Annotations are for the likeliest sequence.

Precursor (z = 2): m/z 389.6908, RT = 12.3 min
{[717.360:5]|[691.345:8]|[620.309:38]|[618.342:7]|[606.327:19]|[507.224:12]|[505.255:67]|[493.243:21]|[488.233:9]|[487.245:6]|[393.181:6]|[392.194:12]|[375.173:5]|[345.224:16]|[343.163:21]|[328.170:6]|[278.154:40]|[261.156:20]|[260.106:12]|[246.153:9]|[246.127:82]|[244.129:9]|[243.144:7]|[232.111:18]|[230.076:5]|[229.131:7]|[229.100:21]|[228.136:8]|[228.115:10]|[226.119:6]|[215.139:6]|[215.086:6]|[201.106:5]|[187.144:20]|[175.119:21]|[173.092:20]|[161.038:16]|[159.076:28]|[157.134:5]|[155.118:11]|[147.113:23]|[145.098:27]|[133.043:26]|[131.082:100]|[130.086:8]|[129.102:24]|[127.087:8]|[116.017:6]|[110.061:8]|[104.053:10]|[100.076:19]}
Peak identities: 104.053 immonium M, 129.102 y1-H2O, 130.086 y1-NH3, 131.082 a2, 147.113 y1, 159.076 b2, 278.154 y2, 343.163 internal LND, 375.173 y3-H2O, 393.181 y3, 507.224 y4, 620.309 y5, 691.345 y6
Leading candidate: SALNDMK
Probability correct: 0.99
Modifications: none
Formula: C31H55N9O12S
Calculated monoisotopic mass: 777.3691 Da
Error: -2.6 ppm
Explained intensity: 35%
Measured neutral mass: 777.367 Da

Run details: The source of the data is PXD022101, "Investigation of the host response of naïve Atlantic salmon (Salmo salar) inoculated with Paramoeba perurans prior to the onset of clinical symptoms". The analysed material came from Salmo salar. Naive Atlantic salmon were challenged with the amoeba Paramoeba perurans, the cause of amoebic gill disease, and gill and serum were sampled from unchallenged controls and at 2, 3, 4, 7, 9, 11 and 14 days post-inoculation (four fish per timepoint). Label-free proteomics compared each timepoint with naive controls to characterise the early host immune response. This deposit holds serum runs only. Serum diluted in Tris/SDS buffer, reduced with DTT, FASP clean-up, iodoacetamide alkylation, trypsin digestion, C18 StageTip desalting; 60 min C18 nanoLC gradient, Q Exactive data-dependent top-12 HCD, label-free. Conditions of this sample: material: blood serum. Digestion of the proteins employed trypsin. Which instrument and fragmentation? Q Exactive and HCD.